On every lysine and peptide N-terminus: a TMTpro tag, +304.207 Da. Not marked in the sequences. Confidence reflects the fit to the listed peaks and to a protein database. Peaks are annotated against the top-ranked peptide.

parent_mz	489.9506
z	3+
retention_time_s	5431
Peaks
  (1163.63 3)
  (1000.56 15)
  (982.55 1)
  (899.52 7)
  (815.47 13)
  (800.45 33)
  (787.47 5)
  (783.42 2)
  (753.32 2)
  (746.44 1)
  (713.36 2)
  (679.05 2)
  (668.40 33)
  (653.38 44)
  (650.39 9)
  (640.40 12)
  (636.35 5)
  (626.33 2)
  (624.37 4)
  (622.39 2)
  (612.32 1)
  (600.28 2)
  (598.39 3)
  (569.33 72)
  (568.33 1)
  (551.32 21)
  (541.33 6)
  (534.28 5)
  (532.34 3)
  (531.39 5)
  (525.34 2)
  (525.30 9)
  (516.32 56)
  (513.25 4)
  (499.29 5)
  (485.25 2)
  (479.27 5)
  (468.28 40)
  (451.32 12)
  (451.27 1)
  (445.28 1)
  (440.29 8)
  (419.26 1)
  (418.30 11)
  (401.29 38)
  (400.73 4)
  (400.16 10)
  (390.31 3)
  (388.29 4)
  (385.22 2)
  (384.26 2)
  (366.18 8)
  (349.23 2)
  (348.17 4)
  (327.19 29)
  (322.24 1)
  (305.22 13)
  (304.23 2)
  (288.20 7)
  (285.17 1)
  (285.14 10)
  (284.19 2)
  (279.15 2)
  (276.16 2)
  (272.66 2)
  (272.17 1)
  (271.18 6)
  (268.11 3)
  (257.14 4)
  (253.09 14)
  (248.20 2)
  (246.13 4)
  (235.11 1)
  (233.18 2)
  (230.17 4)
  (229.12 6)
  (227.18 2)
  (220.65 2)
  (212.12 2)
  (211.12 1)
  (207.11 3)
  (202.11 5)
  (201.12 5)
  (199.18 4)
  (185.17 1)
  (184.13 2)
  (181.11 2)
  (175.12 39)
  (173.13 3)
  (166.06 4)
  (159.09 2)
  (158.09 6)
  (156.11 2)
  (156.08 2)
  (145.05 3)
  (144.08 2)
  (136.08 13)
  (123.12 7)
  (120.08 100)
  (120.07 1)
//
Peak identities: 175.12 y1, 288.20 y2, 401.29 y3, 516.32 y4, 653.38 y5, 327.19 y5++, 800.45 y6, 400.73 y6++, 899.52 y7, 1000.56 y8, 468.28 b1, 569.33 b2, 668.40 b3, 815.47 b4, 534.28 b6++, 158.09 y1-NH3, 271.18 y2-NH3, 384.26 y3-NH3, 499.29 y4-NH3, 636.35 y5-NH3, 783.42 y6-NH3, 982.55 y8-H2O, 551.32 b2-H2O, 650.39 b3-H2O, 440.29 a1, 541.33 a2, 640.40 a3, 787.47 a4, 173.13 internal-TV-CO, 199.18 internal-LI-CO, 201.12 internal-TV, 227.18 internal-LI, 229.12 internal-DL, 253.09 internal-HD, 257.14 internal-FH-CO, 285.14 internal-FH, 366.18 internal-HDL, 400.16 internal-FHD, 479.27 internal-HDLI, 485.25 internal-TVFH, 513.25 internal-FHDL, 120.08 immonium F, 136.08 immonium Y, 305.22 intact tag
Assignment: YTVFHDLIR
ID confidence: high
Also possible: n/a
Molecular formula: C63[13C]7H107N15[15N]2O17
Error: +6.3 ppm
Bond coverage: 8 of 8
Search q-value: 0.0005
Taxon: Mus musculus
Neutral mass: 1466.830 Da
Stretches of unproven order: none

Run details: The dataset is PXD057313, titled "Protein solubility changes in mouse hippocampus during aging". Source species: Mus musculus. Conditions of this sample: run type: fraction series; material: hippocampus; fraction: 15. Enzyme: trypsin. Fragment spectra were generated by HCD and measured on Orbitrap Exploris 480.